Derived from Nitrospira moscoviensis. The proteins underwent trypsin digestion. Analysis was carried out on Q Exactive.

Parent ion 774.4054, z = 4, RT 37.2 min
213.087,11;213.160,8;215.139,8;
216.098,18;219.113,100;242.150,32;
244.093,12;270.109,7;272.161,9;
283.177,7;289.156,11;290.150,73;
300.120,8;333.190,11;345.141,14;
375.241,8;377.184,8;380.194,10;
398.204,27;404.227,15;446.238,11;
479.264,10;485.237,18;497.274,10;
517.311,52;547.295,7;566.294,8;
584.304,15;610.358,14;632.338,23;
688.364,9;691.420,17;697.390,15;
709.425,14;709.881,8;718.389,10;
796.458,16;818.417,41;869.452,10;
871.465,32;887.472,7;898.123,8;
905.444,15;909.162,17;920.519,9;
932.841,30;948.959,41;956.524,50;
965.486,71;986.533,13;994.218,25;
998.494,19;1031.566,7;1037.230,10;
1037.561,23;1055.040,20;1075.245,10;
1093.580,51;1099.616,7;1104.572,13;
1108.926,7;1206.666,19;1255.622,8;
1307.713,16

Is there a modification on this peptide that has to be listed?
Nope.

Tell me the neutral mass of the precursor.
It comes to 3093.592 Da, via (m/z − 1.00728) × 4.

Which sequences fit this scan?
  AFAISPDGKVLVSGSDDQTIKFWDLATGR	99%

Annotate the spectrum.
213.087 [internal-PD], 213.160 [internal-VL], 215.139 [internal-TI], 216.098 [internal-DQ-CO], 219.113 [b2], 244.093 [internal-DQ], 270.109 [internal-PDG], 272.161 [internal-AIS], 290.150 [b3], 300.120 [internal-SPD], 333.190 [y3], 345.141 [internal-DQT], 398.204 [internal-PDGK], 404.227 [y4], 479.264 [y12^3+], 497.274 [internal-PDGKV], 517.311 [y5], 547.295 [y9^2+], 610.358 [internal-PDGKVL], 632.338 [y6], 709.881 [y12-NH3^2+], 718.389 [y12^2+], 818.417 [y7], 869.452 [b9-H2O], 887.472 [b9], 898.123 [y25^3+], 905.444 [y16^2+], 948.959 [y17^2+], 965.486 [y8], 986.533 [b10], 998.494 [y18^2+], 1055.040 [y19^2+], 1093.580 [y9], 1099.616 [b11], 1104.572 [y20^2+], 1206.666 [y10], 1307.713 [y11]

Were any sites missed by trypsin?
2 skipped, after K9 and K21.

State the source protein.
Uncharacterized protein (NITMOv2_3628, A0A0K2GGD6), residues 294 to 322.